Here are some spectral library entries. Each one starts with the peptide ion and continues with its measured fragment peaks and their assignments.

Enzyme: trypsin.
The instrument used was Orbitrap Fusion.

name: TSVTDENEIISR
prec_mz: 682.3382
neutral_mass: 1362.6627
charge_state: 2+
| mz | Height [%] | label |
| :--- | :--- | :--- |
| 129.102 | 3 |  |
| 143.081 | 3 |  |
| 159.112 | 4 | internal-SV-CO |
| 161.091 | 13 | a2 |
| 169.133 | 2 |  |
| 171.076 | 8 | b2-H2O |
| 173.128 | 4 | internal-VT-CO |
| 173.452 | 4 |  |
| 175.118 | 4 | y1 |
| 183.111 | 2 | internal-VT-H2O |
| 187.107 | 2 | internal-SV |
| 189.086 | 23 | b2 |
| 197.128 | 3 |  |
| 201.123 | 10 | internal-VT |
| 215.138 | 3 | internal-EI-CO |
| 217.081 | 3 | internal-TD |
| 225.123 | 3 | internal-EI-H2O |
| 242.150 | 2 |  |
| 243.135 | 2 | internal-EI |
| 262.150 | 23 | y2 |
| 270.144 | 38 | b3-H2O |
| 288.155 | 8 | b3 |
| 298.139 | 3 | internal-VTD-H2O |
| 316.149 | 2 | internal-VTD |
| 327.169 | 2 |  |
| 346.124 | 1 | internal-TDE |
| 371.192 | 4 | b4-H2O |
| 375.235 | 21 | y3 |
| 389.202 | 8 | b4 |
| 468.209 | 3 |  |
| 486.219 | 3 | b5-H2O |
| 488.318 | 15 | y4 |
| 504.234 | 1 | b5 |
| 506.770 | 3 |  |
| 507.269 | 6 |  |
| 507.773 | 8 |  |
| 538.765 | 3 | y9++ |
| 539.265 | 3 | y9++ 13C |
| 579.293 | 4 | y10-H2O++ |
| 579.792 | 5 | y10-H2O++ 13C |
| 588.297 | 6 | y10++ |
| 615.263 | 2 | b6-H2O |
| 617.362 | 10 | y5 |
| 618.356 | 2 |  |
| 622.810 | 4 | y11-H2O++ |
| 646.610 | 2 |  |
| 664.331 | 3 |  |
| 673.336 | 6 | prec-H2O++ |
| 731.404 | 25 | y6 |
| 817.409 | 2 |  |
| 842.435 | 5 | y7-H2O |
| 860.447 | 28 | y7 |
| 876.363 | 2 | b8 |
| 957.472 | 2 |  |
| 958.433 | 2 |  |
| 975.472 | 52 | y8 |
| 1013.529 | 2 |  |
| 1014.531 | 3 |  |
| 1058.514 | 7 | y9-H2O |
| 1059.503 | 4 | y9-NH3 |
| 1076.519 | 100 | y9 |
| 1086.521 | 2 |  |
| 1175.588 | 17 | y10 |
| 1262.615 | 2 | y11 |
Confidence: 99%

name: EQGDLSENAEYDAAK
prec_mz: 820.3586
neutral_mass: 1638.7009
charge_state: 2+
| mz | Height [%] | label |
| :--- | :--- | :--- |
| 138.805 | 6 |  |
| 147.111 | 8 | y1 |
| 168.502 | 6 |  |
| 173.406 | 8 |  |
| 173.448 | 68 |  |
| 173.470 | 9 |  |
| 199.144 | 10 |  |
| 212.102 | 11 |  |
| 218.148 | 14 | y2 |
| 240.096 | 49 | b2-H2O |
| 243.132 | 14 |  |
| 258.108 | 13 | b2 |
| 289.186 | 24 | y3 |
| 297.116 | 22 | b3-H2O |
| 360.222 | 13 |  |
| 376.169 | 11 |  |
| 404.215 | 16 | y4 |
| 412.143 | 68 | b4-H2O |
| 441.269 | 11 |  |
| 461.169 | 24 |  |
| 482.347 | 8 |  |
| 497.230 | 14 |  |
| 525.226 | 13 | b5-H2O |
| 532.203 | 42 |  |
| 567.271 | 21 | y5 |
| 574.305 | 20 |  |
| 603.240 | 33 |  |
| 612.246 | 9 | b6-H2O |
| 696.317 | 17 | y6 |
| 767.356 | 23 | y7 |
| 802.368 | 10 |  |
| 802.848 | 17 |  |
| 881.395 | 34 | y8 |
| 888.443 | 16 |  |
| 888.937 | 83 |  |
| 1010.427 | 37 | y9 |
| 1097.464 | 100 | y10 |
| 1210.540 | 24 | y11 |
| 1382.580 | 28 | y13 |
Confidence: 99%

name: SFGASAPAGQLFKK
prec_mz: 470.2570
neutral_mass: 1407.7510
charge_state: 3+
| mz | Height [%] | label |
| :--- | :--- | :--- |
| 129.065 | 3 | internal-GA |
| 129.102 | 7 | y1-H2O |
| 130.086 | 4 | y1-NH3 |
| 131.081 | 2 | internal-AS-CO |
| 136.075 | 3 |  |
| 144.080 | 2 |  |
| 147.112 | 5 | y1 |
| 159.076 | 3 | internal-AS |
| 162.091 | 6 |  |
| 169.097 | 2 | internal-AP |
| 173.128 | 3 |  |
| 175.118 | 2 |  |
| 185.164 | 3 |  |
| 198.087 | 14 | internal-GAS-H2O |
| 203.066 | 2 |  |
| 207.112 | 100 | a2 |
| 216.097 | 12 | internal-GAS |
| 224.102 | 6 |  |
| 235.107 | 13 | b2 |
| 241.129 | 6 |  |
| 245.076 | 2 |  |
| 259.140 | 3 |  |
| 269.124 | 17 |  |
| 275.207 | 4 | y2 |
| 287.135 | 3 | internal-GASA |
| 292.129 | 6 | b3 |
| 354.176 | 3 | internal-PAGQ |
| 360.103 | 2 |  |
| 402.281 | 3 |  |
| 422.276 | 4 | y3 |
| 444.293 | 6 |  |
| 444.768 | 48 | y8++ |
| 467.261 | 3 | internal-PAGQL |
| 480.285 | 10 | y9++ |
| 515.365 | 4 |  |
| 518.171 | 3 |  |
| 523.802 | 7 | y10++ |
| 528.331 | 2 |  |
| 535.360 | 3 | y4 |
| 546.805 | 2 |  |
| 559.320 | 4 | y11++ |
| 570.314 | 2 |  |
| 578.827 | 2 | y12-H2O++ |
| 587.832 | 22 | y12++ |
| 604.317 | 3 |  |
| 604.819 | 4 |  |
| 614.327 | 4 | internal-PAGQLF |
| 626.394 | 2 |  |
| 647.833 | 8 |  |
| 648.335 | 13 |  |
| 670.297 | 2 |  |
| 678.428 | 14 |  |
| 720.438 | 11 | y6 |
| 728.335 | 4 | b9-H2O |
| 742.423 | 6 |  |
| 760.436 | 2 |  |
| 777.494 | 5 |  |
| 791.474 | 10 | y7 |
| 848.531 | 3 |  |
| 870.514 | 2 |  |
| 888.525 | 65 | y8 |
| 959.560 | 4 | y9 |
| 963.556 | 2 |  |
| 1046.590 | 3 | y10 |
Confidence: 99%

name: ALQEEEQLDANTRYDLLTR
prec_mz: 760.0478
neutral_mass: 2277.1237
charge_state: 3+
| mz | Height [%] | label |
| :--- | :--- | :--- |
| 157.133 | 27 | a2 |
| 171.076 | 3 |  |
| 175.118 | 4 | y1 |
| 185.127 | 11 | b2 |
| 187.143 | 10 | internal-LT-CO |
| 215.138 | 5 | internal-LT |
| 241.081 | 9 |  |
| 242.148 | 6 | internal-LQ |
| 258.107 | 11 | internal-QE |
| 313.186 | 12 | b3 |
| 369.142 | 3 | internal-QEE-H2O |
| 370.127 | 4 |  |
| 387.151 | 5 | internal-QEE |
| 433.740 | 3 |  |
| 442.230 | 6 | b4 |
| 499.172 | 3 |  |
| 502.335 | 16 | y4 |
| 519.290 | 3 | y8++ |
| 576.310 | 8 | y9++ |
| 611.830 | 41 | y10++ |
| 669.343 | 37 | y11++ |
| 681.355 | 4 |  |
| 686.673 | 3 |  |
| 687.001 | 9 |  |
| 692.671 | 46 |  |
| 698.683 | 3 |  |
| 699.008 | 6 |  |
| 705.880 | 3 |  |
| 706.863 | 3 |  |
| 707.111 | 4 |  |
| 707.358 | 6 |  |
| 718.366 | 4 |  |
| 723.717 | 3 |  |
| 724.721 | 4 |  |
| 725.885 | 32 | y12++ |
| 731.369 | 3 |  |
| 734.130 | 5 |  |
| 734.374 | 5 |  |
| 781.407 | 9 | y13-NH3++ |
| 784.397 | 3 |  |
| 789.916 | 38 | y13++ |
| 836.915 | 3 |  |
| 845.432 | 7 | y14-H2O++ |
| 846.452 | 3 |  |
| 854.435 | 57 | y14++ |
| 900.957 | 3 |  |
| 901.448 | 3 |  |
| 909.949 | 6 | y15-H2O++ |
| 910.450 | 9 | y15-NH3++ |
| 918.957 | 72 | y15++ |
| 921.467 | 4 |  |
| 940.495 | 4 |  |
| 949.453 | 3 |  |
| 965.959 | 4 |  |
| 974.474 | 19 | y16-H2O++ |
| 983.479 | 100 | y16++ |
| 994.516 | 3 |  |
| 1029.985 | 5 |  |
| 1030.495 | 8 |  |
| 1038.503 | 10 | y17-H2O++ |
| 1038.996 | 42 | y17-NH3++ |
| 1042.459 | 3 |  |
| 1047.506 | 48 | y17++ |
| 1464.625 | 3 |  |
Confidence: 99%

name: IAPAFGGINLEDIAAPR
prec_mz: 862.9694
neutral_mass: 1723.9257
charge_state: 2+
| mz | Height [%] | label |
| :--- | :--- | :--- |
| 141.102 | 7 | internal-AP-CO |
| 157.133 | 3 | a2 |
| 169.097 | 17 | internal-AP |
| 173.450 | 7 |  |
| 175.119 | 2 | y1 |
| 185.128 | 4 | b2 |
| 186.124 | 2 |  |
| 240.134 | 3 | internal-APA |
| 255.146 | 2 | y2-NH3 |
| 272.172 | 14 | y2 |
| 282.181 | 4 | b3 |
| 288.169 | 2 |  |
| 316.166 | 9 | internal-PAF |
| 343.209 | 9 | y3 |
| 347.208 | 3 |  |
| 353.218 | 5 | b4 |
| 373.187 | 4 | internal-PAFG |
| 387.202 | 3 | internal-APAF |
| 401.167 | 4 |  |
| 414.246 | 9 | y4 |
| 429.246 | 2 |  |
| 430.209 | 5 | internal-PAFGG |
| 444.221 | 2 |  |
| 472.293 | 4 | a5 |
| 500.288 | 4 | b5 |
| 515.298 | 7 |  |
| 527.331 | 14 | y5 |
| 543.293 | 8 | internal-PAFGGI |
| 557.307 | 2 | b6 |
| 586.333 | 2 | a7 |
| 614.328 | 3 | b7 |
| 640.308 | 3 |  |
| 642.357 | 8 | y6 |
| 657.337 | 3 |  |
| 686.864 | 7 | y13++ |
| 727.405 | 2 | b8 |
| 753.392 | 2 | y7-H2O |
| 761.905 | 3 | y15-H2O++ |
| 762.402 | 6 | y15-NH3++ |
| 770.422 | 3 |  |
| 770.911 | 92 | y15++ |
| 771.410 | 100 | y15++ 13C |
| 772.403 | 5 |  |
| 787.398 | 4 |  |
| 806.430 | 8 | y16++ |
| 884.483 | 11 | y8 |
| 930.503 | 2 |  |
| 981.505 | 2 | y9-NH3 |
| 998.526 | 36 | y9 |
| 1014.499 | 4 |  |
| 1044.071 | 2 |  |
| 1044.561 | 3 |  |
| 1111.605 | 7 | y10 |
| 1127.574 | 2 |  |
| 1168.631 | 16 | y11 |
| 1198.604 | 2 | b12 |
| 1199.614 | 2 | b12 13C |
| 1225.652 | 44 | y12 |
| 1256.691 | 2 |  |
| 1269.635 | 2 |  |
| 1270.657 | 2 |  |
| 1372.719 | 22 | y13 |
| 1443.750 | 5 | y14 |
| 1540.806 | 5 | y15 |
Confidence: 99%

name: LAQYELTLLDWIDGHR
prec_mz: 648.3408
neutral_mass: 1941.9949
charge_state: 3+
| mz | Height [%] | label |
| :--- | :--- | :--- |
| 157.133 | 26 | a2 |
| 159.091 | 11 | imm(W) |
| 173.414 | 12 |  |
| 173.449 | 100 |  |
| 173.461 | 10 |  |
| 175.118 | 7 | y1 |
| 185.128 | 16 | b2 |
| 185.165 | 4 |  |
| 192.648 | 4 |  |
| 199.180 | 4 |  |
| 200.103 | 5 | internal-AQ |
| 201.123 | 5 |  |
| 212.898 | 4 |  |
| 215.138 | 7 | internal-LT |
| 243.132 | 4 | internal-EL |
| 267.063 | 4 |  |
| 274.118 | 5 |  |
| 292.128 | 4 | internal-QY |
| 293.113 | 6 | internal-YE |
| 313.186 | 8 | b3 |
| 326.170 | 3 |  |
| 369.198 | 20 | y3 |
| 484.225 | 19 | y4 |
| 484.428 | 5 |  |
| 484.520 | 7 |  |
| 484.598 | 5 |  |
| 506.252 | 7 | y8++ |
| 562.794 | 8 | y9++ |
| 597.308 | 14 | y5 |
| 600.267 | 6 |  |
| 613.320 | 13 | y10++ |
| 613.830 | 5 |  |
| 618.294 | 4 |  |
| 670.364 | 5 |  |
| 734.387 | 6 | y12++ |
| 776.380 | 9 |  |
| 783.389 | 31 | y6 |
| 815.913 | 11 | y13++ |
| 826.427 | 5 |  |
| 833.270 | 5 |  |
| 870.931 | 8 | y14-H2O++ |
| 871.435 | 12 | y14-NH3++ |
| 880.460 | 5 |  |
| 889.448 | 7 |  |
| 898.414 | 40 | y7 |
| 915.470 | 8 |  |
| 915.940 | 5 |  |
| 916.456 | 5 |  |
| 1011.498 | 28 | y8 |
| 1055.547 | 5 |  |
| 1088.563 | 7 |  |
| 1124.572 | 14 | y9 |
| 1159.594 | 5 |  |
| 1225.641 | 13 |  |
| 1339.700 | 5 |  |
| 1547.966 | 4 |  |
Confidence: 99%